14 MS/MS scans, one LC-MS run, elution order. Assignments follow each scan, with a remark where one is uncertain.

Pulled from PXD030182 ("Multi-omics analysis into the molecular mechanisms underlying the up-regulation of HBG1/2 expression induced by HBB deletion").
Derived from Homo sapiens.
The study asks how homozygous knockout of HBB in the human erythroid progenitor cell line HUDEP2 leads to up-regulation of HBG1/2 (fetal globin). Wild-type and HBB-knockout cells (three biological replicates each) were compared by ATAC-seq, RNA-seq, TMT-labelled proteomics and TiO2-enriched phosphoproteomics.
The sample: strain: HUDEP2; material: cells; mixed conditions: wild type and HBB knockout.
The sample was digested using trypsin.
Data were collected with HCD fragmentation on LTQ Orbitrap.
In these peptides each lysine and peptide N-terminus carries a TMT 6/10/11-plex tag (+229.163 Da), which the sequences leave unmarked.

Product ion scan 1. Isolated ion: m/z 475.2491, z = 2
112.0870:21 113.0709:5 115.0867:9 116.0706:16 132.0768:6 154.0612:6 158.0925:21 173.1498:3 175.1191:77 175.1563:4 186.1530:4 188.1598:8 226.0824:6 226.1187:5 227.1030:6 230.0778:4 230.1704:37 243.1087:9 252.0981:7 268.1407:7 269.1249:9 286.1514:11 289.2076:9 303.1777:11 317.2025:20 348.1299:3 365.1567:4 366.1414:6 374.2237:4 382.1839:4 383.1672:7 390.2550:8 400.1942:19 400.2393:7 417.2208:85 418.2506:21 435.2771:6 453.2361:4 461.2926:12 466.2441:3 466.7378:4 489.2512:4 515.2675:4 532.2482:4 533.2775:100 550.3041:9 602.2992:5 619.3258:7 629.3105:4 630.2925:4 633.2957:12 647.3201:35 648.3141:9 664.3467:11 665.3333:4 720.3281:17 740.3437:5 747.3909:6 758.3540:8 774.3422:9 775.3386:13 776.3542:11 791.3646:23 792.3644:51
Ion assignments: none
Candidates: none found

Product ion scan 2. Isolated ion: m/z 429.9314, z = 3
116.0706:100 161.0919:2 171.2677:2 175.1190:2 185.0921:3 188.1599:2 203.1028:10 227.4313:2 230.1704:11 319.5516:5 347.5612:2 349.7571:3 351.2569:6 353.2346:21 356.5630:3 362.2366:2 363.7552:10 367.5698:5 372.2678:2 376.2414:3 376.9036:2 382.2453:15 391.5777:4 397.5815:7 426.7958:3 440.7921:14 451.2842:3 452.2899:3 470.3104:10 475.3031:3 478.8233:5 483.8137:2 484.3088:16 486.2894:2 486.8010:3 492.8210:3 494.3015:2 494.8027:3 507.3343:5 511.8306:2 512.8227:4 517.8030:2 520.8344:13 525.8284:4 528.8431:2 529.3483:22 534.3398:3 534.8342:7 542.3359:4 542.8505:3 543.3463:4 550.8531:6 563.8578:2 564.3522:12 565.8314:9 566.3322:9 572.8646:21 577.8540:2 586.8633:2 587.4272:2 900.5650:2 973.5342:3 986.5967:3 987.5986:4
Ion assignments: 116.0706 -> y1 +P | 203.1028 -> y2 +S | 587.4272 -> b1 +K | 372.2678 -> b2²⁺ +R | 492.8210 -> b5²⁺ +PGS | 543.3463 -> b6²⁺ +T | 586.8633 -> b7²⁺ +S | 185.0921 -> y2-H2O | 363.7552 -> b2-NH3²⁺ | 440.7921 -> b4-NH3²⁺ | 483.8137 -> b5-H2O²⁺ | 484.3088 -> b5-NH3²⁺ | 534.3398 -> b6-H2O²⁺ | 534.8342 -> b6-NH3²⁺ | 577.8540 -> b7-H2O²⁺ | 230.1704 -> whole tag
Candidates:
#1 KRPGSTSP (uncertain)

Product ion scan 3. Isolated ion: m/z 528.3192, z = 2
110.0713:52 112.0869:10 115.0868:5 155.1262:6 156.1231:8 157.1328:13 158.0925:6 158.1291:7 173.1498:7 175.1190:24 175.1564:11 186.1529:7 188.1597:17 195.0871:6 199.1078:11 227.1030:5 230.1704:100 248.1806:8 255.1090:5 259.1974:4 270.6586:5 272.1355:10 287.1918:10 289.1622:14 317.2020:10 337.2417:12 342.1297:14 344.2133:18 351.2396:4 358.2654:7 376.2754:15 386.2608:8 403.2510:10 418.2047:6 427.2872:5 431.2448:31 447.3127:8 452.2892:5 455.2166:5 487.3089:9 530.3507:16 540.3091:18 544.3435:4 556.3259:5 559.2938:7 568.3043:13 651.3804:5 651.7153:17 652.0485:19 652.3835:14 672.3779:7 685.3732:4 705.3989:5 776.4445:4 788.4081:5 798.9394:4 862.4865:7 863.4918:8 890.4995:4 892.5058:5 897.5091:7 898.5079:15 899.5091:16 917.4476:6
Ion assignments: none
Candidates: unidentified

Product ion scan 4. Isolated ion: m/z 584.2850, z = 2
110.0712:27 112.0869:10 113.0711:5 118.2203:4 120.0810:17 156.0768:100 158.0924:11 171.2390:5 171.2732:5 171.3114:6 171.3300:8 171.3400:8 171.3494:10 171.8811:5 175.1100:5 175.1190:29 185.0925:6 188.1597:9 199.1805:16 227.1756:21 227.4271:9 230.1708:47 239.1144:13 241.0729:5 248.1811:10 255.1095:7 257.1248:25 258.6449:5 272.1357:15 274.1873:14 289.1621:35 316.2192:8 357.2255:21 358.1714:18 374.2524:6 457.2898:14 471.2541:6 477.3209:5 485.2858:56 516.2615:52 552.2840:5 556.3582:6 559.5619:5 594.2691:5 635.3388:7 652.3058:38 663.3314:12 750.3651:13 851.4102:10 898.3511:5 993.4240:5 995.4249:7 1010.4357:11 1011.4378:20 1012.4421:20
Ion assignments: 175.1190 -> y1 +R | 289.1621 -> y2 +N | 652.3058 -> y5 +FSE | 516.2615 -> b3 +NGD | 663.3314 -> b4 +F | 750.3651 -> b5 +S | 158.0924 -> y1-NH3 | 272.1357 -> y2-NH3 | 316.2192 -> a1 | 635.3388 -> a4 | 112.0869 -> R-NH3 immonium | 120.0810 -> F immonium | 230.1708 -> whole tag
Candidates:
#1 NGDFSENR (favoured)

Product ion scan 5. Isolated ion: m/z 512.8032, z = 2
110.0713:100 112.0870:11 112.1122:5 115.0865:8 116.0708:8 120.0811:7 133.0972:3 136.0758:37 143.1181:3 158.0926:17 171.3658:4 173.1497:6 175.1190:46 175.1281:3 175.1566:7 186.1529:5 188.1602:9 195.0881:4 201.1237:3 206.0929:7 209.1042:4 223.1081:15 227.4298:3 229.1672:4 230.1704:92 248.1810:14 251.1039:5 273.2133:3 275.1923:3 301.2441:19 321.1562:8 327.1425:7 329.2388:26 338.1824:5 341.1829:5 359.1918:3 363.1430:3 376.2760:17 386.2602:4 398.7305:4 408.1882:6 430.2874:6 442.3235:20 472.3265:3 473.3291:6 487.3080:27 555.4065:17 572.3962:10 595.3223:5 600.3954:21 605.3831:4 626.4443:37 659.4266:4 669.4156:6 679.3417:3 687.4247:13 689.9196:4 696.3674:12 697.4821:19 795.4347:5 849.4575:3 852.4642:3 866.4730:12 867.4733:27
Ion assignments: 175.1190 -> y1 +R | 338.1824 -> y2 +Y | 595.3223 -> y5 +GLS | 696.3674 -> y6 +T | 329.2388 -> b1 +V | 430.2874 -> b2 +T | 487.3080 -> b3 +G | 600.3954 -> b4 +L | 687.4247 -> b5 +S | 158.0926 -> y1-NH3 | 321.1562 -> y2-NH3 | 408.1882 -> y3-NH3 | 679.3417 -> y6-NH3 | 669.4156 -> b5-H2O | 301.2441 -> a1 | 572.3962 -> a4 | 659.4266 -> a5 | 359.1918 -> internal-TGLS | 112.0870 -> R-NH3 immonium | 136.0758 -> Y immonium | 230.1704 -> whole tag
Candidates:
#1 VTGLSYR (probable)
Formula: C43[13C]4H78N11[15N]O13
Order not fixed by the main ion series: none

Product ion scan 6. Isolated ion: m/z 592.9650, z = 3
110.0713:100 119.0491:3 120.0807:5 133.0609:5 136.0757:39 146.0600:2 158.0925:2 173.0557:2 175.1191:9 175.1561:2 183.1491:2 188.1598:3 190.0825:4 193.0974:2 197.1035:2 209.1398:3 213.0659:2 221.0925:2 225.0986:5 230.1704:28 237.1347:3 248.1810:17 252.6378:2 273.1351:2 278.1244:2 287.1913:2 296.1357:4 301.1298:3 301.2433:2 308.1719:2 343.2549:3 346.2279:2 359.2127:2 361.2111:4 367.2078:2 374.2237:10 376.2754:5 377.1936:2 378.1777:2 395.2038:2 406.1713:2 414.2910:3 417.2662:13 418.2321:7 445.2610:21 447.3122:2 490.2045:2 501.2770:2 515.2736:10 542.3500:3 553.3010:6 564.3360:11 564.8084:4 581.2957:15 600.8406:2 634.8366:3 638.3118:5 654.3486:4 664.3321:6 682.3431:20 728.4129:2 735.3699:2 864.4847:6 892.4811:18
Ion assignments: none
Candidates: no confident match

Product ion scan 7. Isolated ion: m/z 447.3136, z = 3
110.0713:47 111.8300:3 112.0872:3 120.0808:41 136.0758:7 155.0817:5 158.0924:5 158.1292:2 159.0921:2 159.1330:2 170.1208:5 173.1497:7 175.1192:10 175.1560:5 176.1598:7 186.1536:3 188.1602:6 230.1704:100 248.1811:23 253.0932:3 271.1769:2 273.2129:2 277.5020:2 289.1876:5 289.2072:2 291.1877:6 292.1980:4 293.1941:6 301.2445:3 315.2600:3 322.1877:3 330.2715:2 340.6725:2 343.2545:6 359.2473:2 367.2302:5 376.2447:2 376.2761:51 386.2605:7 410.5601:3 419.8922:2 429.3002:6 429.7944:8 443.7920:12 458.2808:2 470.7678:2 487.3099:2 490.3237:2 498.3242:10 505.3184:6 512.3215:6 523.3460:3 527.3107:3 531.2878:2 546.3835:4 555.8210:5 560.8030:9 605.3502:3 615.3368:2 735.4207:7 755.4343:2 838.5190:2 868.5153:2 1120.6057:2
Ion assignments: none
Candidates: no peptide assigned

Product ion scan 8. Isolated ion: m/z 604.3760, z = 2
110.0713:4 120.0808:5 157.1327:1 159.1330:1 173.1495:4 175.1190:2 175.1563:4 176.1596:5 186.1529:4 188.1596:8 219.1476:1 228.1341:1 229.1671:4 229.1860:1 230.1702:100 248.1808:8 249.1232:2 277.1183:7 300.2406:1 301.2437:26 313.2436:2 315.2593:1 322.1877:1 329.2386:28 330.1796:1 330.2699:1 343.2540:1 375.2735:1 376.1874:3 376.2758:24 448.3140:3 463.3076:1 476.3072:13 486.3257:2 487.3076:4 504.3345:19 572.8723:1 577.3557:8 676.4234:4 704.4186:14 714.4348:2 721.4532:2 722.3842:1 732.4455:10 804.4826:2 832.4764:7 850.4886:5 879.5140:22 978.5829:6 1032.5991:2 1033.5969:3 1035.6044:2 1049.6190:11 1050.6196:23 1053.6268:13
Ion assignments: none
Candidates: no peptide assigned

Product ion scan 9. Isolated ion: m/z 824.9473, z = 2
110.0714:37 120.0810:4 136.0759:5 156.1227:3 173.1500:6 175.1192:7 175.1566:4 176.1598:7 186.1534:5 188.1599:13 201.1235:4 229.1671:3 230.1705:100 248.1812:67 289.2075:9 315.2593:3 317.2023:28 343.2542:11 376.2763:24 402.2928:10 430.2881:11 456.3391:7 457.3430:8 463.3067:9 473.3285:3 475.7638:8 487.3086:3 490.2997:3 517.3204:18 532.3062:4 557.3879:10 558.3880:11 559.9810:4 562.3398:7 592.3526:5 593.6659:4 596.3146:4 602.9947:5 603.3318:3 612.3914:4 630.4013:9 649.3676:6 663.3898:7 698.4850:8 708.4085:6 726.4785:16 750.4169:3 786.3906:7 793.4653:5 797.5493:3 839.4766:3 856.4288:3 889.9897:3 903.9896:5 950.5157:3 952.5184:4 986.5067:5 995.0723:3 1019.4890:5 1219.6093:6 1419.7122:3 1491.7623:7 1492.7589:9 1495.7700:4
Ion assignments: none
Candidates: unidentified

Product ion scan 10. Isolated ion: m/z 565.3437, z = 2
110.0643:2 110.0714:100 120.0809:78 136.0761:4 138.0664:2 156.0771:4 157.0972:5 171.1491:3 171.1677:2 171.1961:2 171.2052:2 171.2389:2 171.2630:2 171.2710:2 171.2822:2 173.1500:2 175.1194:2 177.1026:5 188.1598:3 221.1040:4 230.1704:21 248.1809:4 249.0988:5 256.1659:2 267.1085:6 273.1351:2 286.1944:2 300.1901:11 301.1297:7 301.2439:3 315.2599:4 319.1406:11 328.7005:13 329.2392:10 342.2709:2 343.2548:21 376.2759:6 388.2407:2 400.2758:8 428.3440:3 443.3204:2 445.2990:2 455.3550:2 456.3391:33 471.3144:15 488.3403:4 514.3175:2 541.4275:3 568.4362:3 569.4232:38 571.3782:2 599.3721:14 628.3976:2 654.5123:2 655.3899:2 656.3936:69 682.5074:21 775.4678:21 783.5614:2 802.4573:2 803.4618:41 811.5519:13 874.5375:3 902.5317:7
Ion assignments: none
Candidates: unidentified

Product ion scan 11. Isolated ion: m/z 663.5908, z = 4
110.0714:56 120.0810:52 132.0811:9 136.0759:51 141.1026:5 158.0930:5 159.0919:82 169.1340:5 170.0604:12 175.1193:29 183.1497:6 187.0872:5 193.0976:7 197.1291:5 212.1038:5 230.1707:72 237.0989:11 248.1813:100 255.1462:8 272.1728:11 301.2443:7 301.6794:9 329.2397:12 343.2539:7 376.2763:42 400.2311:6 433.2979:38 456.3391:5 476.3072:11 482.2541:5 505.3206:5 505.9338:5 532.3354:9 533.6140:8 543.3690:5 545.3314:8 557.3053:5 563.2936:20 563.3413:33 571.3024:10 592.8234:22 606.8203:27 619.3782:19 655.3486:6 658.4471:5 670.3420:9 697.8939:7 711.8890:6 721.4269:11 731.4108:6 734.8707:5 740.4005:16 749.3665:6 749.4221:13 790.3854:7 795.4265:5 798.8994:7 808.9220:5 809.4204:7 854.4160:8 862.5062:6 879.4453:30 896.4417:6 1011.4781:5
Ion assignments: none
Candidates: unknown

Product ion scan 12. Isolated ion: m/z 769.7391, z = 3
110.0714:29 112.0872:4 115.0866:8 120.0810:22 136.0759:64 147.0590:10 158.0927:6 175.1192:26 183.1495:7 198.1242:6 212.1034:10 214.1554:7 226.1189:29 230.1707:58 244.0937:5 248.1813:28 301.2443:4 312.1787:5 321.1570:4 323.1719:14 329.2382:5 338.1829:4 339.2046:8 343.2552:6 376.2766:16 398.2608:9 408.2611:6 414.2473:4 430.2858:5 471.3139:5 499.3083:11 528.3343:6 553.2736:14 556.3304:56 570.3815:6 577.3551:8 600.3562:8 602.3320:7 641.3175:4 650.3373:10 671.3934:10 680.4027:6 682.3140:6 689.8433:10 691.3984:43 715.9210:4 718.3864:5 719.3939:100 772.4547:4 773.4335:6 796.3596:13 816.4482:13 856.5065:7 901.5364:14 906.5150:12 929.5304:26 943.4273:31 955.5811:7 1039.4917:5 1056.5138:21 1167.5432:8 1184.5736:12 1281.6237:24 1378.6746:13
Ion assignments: none
Candidates: not identified

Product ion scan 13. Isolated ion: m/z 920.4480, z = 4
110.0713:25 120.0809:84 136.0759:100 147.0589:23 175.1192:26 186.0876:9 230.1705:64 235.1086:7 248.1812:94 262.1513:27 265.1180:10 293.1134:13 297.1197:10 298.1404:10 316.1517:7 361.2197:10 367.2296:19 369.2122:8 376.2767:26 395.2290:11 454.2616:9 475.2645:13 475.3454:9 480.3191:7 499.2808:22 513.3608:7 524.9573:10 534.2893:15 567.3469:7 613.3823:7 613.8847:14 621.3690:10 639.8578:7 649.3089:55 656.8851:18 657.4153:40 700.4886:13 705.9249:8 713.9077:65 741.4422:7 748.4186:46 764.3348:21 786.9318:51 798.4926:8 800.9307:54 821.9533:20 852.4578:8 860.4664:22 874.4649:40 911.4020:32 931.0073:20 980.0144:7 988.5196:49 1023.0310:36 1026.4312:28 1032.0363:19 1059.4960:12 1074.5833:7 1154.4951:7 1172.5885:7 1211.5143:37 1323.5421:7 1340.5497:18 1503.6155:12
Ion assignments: none
Candidates: unassigned

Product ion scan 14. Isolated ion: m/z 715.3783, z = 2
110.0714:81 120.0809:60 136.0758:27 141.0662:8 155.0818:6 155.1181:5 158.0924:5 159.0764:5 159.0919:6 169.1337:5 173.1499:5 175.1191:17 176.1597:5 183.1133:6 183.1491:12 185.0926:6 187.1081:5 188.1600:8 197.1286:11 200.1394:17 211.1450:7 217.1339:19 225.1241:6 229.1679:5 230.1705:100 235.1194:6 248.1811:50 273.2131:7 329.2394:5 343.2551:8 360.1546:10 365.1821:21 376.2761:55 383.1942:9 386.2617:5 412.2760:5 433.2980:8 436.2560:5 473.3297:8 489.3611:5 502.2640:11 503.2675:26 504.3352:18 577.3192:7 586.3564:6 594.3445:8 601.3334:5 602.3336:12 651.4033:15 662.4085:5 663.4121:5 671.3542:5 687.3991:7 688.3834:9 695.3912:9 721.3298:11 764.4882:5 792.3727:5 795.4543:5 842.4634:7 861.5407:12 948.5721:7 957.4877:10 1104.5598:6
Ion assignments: none
Candidates: unknown